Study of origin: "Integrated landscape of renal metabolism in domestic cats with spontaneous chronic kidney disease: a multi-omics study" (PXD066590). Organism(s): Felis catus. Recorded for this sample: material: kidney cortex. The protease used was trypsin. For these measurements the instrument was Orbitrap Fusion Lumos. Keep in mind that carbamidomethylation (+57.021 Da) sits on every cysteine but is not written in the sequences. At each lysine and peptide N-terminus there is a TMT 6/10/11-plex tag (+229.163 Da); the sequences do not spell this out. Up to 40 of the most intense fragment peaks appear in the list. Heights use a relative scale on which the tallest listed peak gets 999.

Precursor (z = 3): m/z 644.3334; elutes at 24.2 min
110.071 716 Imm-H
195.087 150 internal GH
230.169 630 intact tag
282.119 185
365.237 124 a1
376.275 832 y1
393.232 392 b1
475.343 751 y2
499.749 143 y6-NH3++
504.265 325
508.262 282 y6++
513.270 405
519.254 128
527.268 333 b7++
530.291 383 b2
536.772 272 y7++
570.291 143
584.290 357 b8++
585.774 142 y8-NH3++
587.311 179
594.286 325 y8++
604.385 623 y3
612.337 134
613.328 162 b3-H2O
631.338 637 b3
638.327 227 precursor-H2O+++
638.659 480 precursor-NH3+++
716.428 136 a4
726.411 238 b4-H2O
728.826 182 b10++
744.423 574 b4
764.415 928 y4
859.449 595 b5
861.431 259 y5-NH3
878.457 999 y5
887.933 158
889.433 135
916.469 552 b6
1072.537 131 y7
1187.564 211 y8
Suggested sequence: YHTIN[+0.9840]GHNCEVK - 0.99
Modified residues: deamidation on N5
Molecular formula: C78[13C]8H133N21[15N]2O25S
Mass error: +0.6 ppm
Intensity explained: 88%
Protein: RRM domain-containing protein (HNRNPA3, A0ABI7ZHC8)
Residues: 188-199
Organism: Felis catus
Neutral mass: 1929.978 Da